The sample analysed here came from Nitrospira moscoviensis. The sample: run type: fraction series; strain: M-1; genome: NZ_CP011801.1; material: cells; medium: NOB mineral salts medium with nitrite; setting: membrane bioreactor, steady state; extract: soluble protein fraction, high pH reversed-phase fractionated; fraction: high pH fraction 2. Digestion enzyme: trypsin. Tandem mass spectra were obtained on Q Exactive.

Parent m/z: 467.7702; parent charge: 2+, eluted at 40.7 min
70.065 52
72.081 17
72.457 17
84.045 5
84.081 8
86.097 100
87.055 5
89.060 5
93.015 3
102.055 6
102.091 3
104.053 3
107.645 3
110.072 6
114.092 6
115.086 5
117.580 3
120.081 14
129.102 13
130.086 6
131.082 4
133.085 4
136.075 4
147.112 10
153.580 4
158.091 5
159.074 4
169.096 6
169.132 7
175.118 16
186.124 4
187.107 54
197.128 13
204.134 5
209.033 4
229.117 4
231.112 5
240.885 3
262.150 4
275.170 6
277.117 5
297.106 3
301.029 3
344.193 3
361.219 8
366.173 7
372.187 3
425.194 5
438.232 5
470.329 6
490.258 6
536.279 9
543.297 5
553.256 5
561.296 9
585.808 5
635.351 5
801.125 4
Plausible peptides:
1. EVHVAVIPA | 80%
2. VEHVAVIPA | 5%
Marked peaks under the best match: imm(P) = 70.07 | imm(V) = 72.08 | imm(E-H2O) = 84.05 | imm(L/I) = 86.10 | a1 = 102.06 | imm(H) = 110.07 | y2-H2O = 169.10 | y2 = 187.11 | b2 = 229.12 | b3 = 366.17 | b5 = 536.28 | b6 = 635.35